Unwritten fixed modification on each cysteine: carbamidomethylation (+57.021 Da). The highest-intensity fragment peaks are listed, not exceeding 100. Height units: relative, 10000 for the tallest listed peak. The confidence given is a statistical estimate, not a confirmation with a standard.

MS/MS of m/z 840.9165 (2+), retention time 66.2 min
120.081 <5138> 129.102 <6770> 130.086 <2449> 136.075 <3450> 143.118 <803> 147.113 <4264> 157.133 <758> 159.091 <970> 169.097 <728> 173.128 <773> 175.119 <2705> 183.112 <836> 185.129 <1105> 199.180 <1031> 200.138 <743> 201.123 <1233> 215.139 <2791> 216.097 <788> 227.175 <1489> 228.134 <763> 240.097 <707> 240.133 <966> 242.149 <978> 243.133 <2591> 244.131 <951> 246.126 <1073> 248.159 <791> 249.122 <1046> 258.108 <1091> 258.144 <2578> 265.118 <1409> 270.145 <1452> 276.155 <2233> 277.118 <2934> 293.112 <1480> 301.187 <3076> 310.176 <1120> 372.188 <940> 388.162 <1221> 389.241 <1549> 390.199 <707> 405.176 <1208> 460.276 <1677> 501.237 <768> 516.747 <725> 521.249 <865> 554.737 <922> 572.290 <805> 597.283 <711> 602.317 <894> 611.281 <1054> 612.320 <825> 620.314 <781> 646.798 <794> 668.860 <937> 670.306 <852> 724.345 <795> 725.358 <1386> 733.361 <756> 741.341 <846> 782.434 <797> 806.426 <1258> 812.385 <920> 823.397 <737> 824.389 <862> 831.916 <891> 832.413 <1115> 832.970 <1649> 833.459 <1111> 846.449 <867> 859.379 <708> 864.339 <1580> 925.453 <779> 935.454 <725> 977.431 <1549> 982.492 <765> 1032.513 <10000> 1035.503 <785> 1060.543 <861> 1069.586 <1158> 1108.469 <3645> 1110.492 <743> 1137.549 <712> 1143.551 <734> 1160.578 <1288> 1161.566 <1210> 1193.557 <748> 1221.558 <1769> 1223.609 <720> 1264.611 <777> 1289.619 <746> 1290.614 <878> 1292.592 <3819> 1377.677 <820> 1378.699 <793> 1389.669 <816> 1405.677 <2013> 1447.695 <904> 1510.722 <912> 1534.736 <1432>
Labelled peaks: y1+ = 147.113 | y2+ = 276.155 | y3+ = 389.241 | y4+ = 460.276 | y10++ = 602.317 | b7+ = 864.339 | b8+ = 977.431 | b9+ = 1108.469 | b9++ = 554.737 | b10+ = 1221.558 | b10++ = 611.281 | b11+ = 1292.592 | b11++ = 646.798 | b12+ = 1405.677 | y1-H2O+ = 129.102 | y1-NH3+ = 130.086 | y2-H2O+ = 258.144 | a10+ = 1193.557 | a12+ = 1377.677 | precursor-H2O++ = 831.916 | imm. F = 120.081 | precursor-H2O++ M+1 = 832.413
Proposed sequence: SFQDRDDIMLALEK, 99%
Calculated monoisotopic mass: 1679.8189 Da; Error: -0.3 ppm; Explained intensity: 34%; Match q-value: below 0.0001; Organism: Nasonia vitripennis; Precursor neutral mass: 1679.818 Da
Likely interfering peptide: EIFEQPESVVNTMR [z=2] - y1+ = 175.119 | b2+ = 243.133 | b3+ = 390.199 | y4+ = 521.249 | y5+ = 620.314 | y8+ = 935.454 | y9+ = 1032.513 | y10+ = 1160.578 | y11+ = 1289.619

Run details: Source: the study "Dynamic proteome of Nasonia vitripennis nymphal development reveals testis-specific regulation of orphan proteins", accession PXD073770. Species sampled: Nasonia vitripennis. Proteins were proteolysed with trypsin. The measurements were made on Q Exactive HF.